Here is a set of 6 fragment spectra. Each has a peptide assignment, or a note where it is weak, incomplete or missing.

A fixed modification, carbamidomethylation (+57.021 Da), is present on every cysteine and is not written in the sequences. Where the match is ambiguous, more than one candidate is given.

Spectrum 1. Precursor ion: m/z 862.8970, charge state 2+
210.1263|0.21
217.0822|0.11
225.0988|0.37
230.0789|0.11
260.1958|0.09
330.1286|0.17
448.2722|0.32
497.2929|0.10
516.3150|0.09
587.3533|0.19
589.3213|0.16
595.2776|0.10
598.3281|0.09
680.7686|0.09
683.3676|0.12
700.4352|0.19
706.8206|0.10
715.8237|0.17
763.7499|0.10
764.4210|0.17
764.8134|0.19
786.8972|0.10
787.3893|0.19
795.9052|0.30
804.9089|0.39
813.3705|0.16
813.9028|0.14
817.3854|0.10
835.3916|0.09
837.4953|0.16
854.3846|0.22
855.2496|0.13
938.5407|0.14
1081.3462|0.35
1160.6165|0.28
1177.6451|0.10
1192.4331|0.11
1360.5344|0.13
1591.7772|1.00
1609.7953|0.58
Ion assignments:
m/z 260.1958: y2 +LK
m/z 516.3150: y4 +QQ
m/z 587.3533: y5 +A
m/z 700.4352: y6 +L
m/z 837.4953: y7 +H
m/z 938.5407: y8 +T
m/z 598.3281: y11-H3PO4 2+
m/z 813.9028: parent-H3PO4 2+
m/z 854.3846: parent-NH3 2+
Best candidate: QDTSS[Phospho]STTHLAQQLK
Conf.: 0.35
Competing matches: QDTSSS[Phospho]TTHLAQQLK (0.35); QDTSSST[Phospho]THLAQQLK (0.15); QDTS[Phospho]SSTTHLAQQLK (0.05)

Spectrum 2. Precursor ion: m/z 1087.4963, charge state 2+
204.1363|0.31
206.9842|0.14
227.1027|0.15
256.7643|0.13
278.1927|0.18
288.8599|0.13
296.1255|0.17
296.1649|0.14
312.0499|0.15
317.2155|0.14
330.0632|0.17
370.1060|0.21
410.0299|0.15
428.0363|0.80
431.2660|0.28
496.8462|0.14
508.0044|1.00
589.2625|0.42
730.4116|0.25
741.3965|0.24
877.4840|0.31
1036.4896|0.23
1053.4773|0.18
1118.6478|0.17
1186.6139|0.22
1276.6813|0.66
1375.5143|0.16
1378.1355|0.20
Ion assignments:
m/z 204.1363: y2 +GK
m/z 317.2155: y3 +L
m/z 431.2660: y4 +N
m/z 730.4116: y7 +GEL
m/z 877.4840: y8 +F
m/z 1118.6478: y10 +LQ
m/z 1276.6813: y12 +GT
Best candidate: [Gln->pyro-Glu]-QLS[Phospho]PES[Phospho]LGTLQFGELNLGK
Conf.: 0.85

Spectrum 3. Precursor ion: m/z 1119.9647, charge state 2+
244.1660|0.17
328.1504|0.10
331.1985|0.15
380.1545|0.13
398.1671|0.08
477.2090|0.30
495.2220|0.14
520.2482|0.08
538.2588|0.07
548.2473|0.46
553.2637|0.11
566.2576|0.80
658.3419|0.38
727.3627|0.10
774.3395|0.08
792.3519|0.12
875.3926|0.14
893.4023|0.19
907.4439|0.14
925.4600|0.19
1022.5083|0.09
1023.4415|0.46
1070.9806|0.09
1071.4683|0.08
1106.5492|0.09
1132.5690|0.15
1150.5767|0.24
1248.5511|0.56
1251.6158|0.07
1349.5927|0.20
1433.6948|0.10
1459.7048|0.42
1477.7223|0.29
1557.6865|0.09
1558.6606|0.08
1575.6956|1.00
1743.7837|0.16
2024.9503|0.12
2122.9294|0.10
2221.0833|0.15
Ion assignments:
m/z 244.1660: y2 +PK
m/z 331.1985: y3 +S
m/z 658.3419: y6 +PET
m/z 1023.4415: y9 +PTS[Phospho]
m/z 1248.5511: y11 +PQ
m/z 1349.5927: y12 +T
m/z 1575.6956: y14 +PE
m/z 1743.7837: y16 +PA
m/z 727.3627: y7-H3PO4
m/z 925.4600: y9-H3PO4
m/z 1150.5767: y11-H3PO4
m/z 1251.6158: y12-H3PO4
m/z 1477.7223: y14-H3PO4
m/z 1557.6865: y14-H2O
m/z 1558.6606: y14-NH3
m/z 398.1671: b5-H3PO4
m/z 495.2220: b6-H3PO4
m/z 566.2576: b7-H3PO4
m/z 792.3519: b9-H3PO4
m/z 893.4023: b10-H3PO4
m/z 1070.9806: parent-H3PO4 2+
m/z 328.1504: int. PET
m/z 553.2637: int. PETPQ
Best candidate: EGAAS[Phospho]PAPETPQPTS[Phospho]PETSPK
Conf.: 0.95

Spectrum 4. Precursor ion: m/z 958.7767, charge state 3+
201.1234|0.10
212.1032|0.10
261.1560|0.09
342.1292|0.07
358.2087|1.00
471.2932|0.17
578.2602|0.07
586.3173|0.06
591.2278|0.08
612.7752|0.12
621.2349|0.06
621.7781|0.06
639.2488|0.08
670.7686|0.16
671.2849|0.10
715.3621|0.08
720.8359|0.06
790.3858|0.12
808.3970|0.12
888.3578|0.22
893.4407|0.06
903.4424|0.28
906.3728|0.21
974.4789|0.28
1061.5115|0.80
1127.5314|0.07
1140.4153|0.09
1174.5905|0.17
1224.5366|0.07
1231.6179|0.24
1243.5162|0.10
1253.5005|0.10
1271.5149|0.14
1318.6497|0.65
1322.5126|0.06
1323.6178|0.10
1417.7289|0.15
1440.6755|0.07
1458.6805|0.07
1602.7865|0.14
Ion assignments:
m/z 261.1560: y2 +NK
m/z 358.2087: y3 +P
m/z 471.2932: y4 +I
m/z 586.3173: y5 +D
m/z 715.3621: y6 +E
m/z 903.4424: y8 +TS
m/z 974.4789: y9 +A
m/z 1061.5115: y10 +S
m/z 1174.5905: y11 +I
m/z 1231.6179: y12 +G
m/z 1318.6497: y13 +S
m/z 1417.7289: y14 +V
m/z 1323.6178: y25 2+
m/z 639.2488: b5
m/z 1271.5149: b11
m/z 621.2349: b5-H2O
m/z 906.3728: b8-H3PO4
m/z 1140.4153: b10-H2O
m/z 1253.5005: b11-H2O
m/z 670.7686: b12-H2O 2+
m/z 201.1234: a2
m/z 1243.5162: a11
m/z 212.1032: int. PN
Best candidate: EVS[Phospho]SRPST[Phospho]PGLSVVSGISATSEDIPNK
Conf.: 0.45
Competing matches: EVSS[Phospho]RPST[Phospho]PGLSVVSGISATSEDIPNK (0.20); EVS[Phospho]SRPS[Phospho]TPGLSVVSGISATSEDIPNK (0.20); EVSS[Phospho]RPS[Phospho]TPGLSVVSGISATSEDIPNK (0.10)

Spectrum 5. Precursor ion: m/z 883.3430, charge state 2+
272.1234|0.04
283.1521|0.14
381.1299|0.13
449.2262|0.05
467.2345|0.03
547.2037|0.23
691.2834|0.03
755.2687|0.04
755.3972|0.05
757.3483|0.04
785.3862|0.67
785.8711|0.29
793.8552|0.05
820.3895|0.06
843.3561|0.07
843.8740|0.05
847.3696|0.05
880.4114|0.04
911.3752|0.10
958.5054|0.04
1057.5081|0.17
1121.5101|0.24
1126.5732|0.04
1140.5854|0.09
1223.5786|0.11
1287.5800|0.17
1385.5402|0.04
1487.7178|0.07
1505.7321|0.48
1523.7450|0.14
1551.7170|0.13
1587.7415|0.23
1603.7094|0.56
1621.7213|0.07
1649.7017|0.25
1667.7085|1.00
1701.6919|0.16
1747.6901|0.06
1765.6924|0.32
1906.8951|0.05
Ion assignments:
m/z 911.3752: y8
m/z 1121.5101: y10 +PI
m/z 1385.5402: y12 +PS[Phospho]
m/z 381.1299: b3 +GRS[Phospho]
m/z 691.2834: y6-CH4SO
m/z 847.3696: y8-CH4SO
m/z 1057.5081: y10-CH4SO
m/z 1287.5800: y12-H3PO4
m/z 283.1521: b3-H3PO4
m/z 547.2037: b5-H3PO4
m/z 757.3483: b7-H3PO4
m/z 1765.6924: parent
Best candidate: GRS[Phospho]PS[Phospho]PIGVGSEM[Oxidation]CR
Conf.: 0.90

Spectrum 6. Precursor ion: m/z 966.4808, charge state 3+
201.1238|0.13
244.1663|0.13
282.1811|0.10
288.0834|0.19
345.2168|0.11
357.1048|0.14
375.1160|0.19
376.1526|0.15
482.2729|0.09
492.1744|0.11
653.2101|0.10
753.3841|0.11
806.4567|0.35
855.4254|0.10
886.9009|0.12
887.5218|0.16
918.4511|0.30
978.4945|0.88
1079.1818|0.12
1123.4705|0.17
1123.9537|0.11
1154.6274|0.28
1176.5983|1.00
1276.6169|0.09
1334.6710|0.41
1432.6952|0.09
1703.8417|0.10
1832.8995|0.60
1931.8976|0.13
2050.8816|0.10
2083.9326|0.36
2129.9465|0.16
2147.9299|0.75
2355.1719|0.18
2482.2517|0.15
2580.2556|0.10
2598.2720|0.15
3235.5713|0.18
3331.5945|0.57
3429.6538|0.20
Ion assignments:
m/z 753.3841: y7
m/z 978.4945: y9 +PQ
m/z 1176.5983: y11 +PT
m/z 1334.6710: y13 +GT
m/z 2355.1719: y22
m/z 2598.2720: y25 +GSV
m/z 201.1238: b2 +LS
m/z 2580.2556: y25-H2O
m/z 282.1811: b3-H2O
m/z 1154.6274: b12-H3PO4
m/z 1432.6952: b14-H2O
m/z 1703.8417: b17-H2O
Best candidate: LSVGSVTSRPST[Phospho]PTLGTPTPQTMSVSTK
Conf.: 0.30
Competing matches: LSVGS[Phospho]VTSRPSTPTLGTPTPQTMSVSTK (0.25); LSVGSVTSRPS[Phospho]TPTLGTPTPQTMSVSTK (0.15); LSVGSVT[Phospho]SRPSTPTLGTPTPQTMSVSTK (0.10)

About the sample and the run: Source species: Homo sapiens. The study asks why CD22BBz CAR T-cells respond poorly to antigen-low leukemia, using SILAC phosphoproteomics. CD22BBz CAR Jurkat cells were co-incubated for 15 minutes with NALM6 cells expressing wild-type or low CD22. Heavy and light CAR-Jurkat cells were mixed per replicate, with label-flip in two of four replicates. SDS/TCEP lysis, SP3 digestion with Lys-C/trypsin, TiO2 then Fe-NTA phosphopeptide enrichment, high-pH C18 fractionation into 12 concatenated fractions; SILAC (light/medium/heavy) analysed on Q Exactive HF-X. Protease: trypsin. Instrument = Q Exactive HF-X. Multiply charged fragments may be listed at their singly charged m/z, since the data were charge-deconvoluted.